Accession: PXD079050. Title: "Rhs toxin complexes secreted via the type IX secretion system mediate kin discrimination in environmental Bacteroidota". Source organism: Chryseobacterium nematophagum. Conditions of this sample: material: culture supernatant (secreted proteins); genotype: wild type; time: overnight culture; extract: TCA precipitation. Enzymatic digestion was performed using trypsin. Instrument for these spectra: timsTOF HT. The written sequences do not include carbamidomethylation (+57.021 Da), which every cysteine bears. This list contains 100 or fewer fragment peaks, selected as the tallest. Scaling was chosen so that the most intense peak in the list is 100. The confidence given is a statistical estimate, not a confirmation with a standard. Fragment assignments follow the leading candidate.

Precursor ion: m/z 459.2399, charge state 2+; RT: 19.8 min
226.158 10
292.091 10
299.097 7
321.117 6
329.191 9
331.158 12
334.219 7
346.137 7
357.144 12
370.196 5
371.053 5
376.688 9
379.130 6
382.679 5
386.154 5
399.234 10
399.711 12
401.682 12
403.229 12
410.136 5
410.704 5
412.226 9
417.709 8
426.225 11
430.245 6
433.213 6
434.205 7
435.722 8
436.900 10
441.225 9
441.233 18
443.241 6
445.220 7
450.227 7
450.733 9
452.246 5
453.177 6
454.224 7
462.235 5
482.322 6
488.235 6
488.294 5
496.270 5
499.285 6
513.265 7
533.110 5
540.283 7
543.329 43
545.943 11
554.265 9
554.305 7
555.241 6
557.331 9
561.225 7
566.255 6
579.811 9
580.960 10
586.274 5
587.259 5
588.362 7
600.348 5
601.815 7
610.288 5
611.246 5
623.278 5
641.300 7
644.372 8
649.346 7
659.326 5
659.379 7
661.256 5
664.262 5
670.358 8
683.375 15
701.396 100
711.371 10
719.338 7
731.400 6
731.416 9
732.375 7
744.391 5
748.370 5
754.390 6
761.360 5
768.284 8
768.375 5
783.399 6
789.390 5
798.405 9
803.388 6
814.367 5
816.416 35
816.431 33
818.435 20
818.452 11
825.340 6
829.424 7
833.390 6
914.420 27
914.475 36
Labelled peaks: y3 +GPR (329.19); y4 +T (430.25); y5 +L (543.33); y6 +T (644.37); y7 +G (701.40); y8 +D (816.42); b5 (488.24); y4-H2O (412.23); y7-H2O (683.38); y8-H2O (798.41); y8-H2O²⁺ (399.71); b4-H2O (357.14); p-H2O²⁺ (450.23); p-NH3²⁺ (450.73)
Leading candidate: TDGTLTGPR, probability 0.99
Mass error: +4.2 ppm | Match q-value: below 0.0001 | Stretches of unproven order: G7-R9